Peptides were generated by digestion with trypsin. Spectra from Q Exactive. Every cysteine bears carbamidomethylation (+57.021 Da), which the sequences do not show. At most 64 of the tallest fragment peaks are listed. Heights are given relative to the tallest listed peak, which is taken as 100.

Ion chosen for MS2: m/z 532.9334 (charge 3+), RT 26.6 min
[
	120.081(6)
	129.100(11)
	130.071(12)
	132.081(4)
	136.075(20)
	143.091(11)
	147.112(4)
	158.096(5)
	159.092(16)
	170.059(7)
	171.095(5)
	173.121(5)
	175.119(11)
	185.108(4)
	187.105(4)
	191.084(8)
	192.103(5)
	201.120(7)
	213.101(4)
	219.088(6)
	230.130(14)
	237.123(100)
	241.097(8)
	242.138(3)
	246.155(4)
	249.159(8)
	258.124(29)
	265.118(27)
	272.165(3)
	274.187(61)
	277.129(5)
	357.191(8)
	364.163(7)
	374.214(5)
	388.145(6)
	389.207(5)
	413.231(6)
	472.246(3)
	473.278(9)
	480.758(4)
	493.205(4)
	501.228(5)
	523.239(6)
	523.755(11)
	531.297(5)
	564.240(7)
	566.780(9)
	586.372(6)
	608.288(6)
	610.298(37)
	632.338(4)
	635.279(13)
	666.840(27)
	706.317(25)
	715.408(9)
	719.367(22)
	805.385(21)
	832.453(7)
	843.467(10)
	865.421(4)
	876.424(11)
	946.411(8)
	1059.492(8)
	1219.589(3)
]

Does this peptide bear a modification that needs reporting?
Nope.

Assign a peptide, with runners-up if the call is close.
TYISGDQISKDDVR
Certainty: 99%

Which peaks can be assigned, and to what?
y1 (175.119) | y2 (274.187) | y5 (632.338) | y6 (719.367) | y7 (832.453) | y8^2+ (480.758) | y10^2+ (566.780) | y11 (1219.589) | y11^2+ (610.298) | y12^2+ (666.840) | b2 (265.118) | y8-NH3^2+ (472.246) | a2 (237.123) | internal SGDQ (388.145) | Imm-Y (136.075)

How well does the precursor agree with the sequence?
Theoretical m/z 532.9336; mass error -0.5 ppm.

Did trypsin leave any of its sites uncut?
Number missed: 1, directly after K10.